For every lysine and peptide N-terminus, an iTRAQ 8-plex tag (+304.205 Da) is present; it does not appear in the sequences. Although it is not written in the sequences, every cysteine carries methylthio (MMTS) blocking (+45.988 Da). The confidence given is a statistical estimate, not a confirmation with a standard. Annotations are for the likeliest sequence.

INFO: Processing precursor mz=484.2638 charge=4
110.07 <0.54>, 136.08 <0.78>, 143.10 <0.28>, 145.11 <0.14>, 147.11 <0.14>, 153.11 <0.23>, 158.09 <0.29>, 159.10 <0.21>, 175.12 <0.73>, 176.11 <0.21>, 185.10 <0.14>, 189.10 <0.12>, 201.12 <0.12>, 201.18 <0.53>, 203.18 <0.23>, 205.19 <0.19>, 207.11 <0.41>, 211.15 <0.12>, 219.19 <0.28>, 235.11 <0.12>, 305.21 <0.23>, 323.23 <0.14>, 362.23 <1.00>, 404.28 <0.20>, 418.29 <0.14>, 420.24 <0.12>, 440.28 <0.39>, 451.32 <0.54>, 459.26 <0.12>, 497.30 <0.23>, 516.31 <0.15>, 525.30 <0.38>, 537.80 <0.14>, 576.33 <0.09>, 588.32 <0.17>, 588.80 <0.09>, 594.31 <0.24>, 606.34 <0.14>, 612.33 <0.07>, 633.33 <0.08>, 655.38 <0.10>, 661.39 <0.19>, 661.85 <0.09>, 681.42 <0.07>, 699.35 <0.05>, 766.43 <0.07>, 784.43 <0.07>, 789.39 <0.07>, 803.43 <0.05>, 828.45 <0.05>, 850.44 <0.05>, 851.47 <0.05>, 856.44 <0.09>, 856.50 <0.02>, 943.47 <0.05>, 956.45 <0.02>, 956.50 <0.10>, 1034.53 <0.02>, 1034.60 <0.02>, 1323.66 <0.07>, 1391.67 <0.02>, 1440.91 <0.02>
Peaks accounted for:
y1 175.12
y4 516.31
y9++ 537.80
y10++ 588.32
y11++ 661.85
b1 362.23
b2 525.30
b3 612.33
y1-NH3 158.09
y5-NH3 655.38
y6-NH3 784.43
y8-NH3 956.50
b3-H2O 594.31
b6-H2O 943.47
a2 497.30
immonium Y 136.08
whole tag 305.21
Peptide: GYSFTTTAEREIVR
Estimated confidence: 99%
Theoretical neutral mass: 1933.0212 Da
Explained intensity: 41%
Backbone bonds with an ion: 7 of 13
Stretches of unproven order: T6-R10, E11-V13

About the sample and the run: Species of origin: Homo sapiens. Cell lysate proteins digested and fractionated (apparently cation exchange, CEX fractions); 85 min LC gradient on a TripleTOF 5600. Recorded for this sample: strain: Calu-3; material: cells. Enzyme: trypsin. Data acquired on TripleTOF 5600.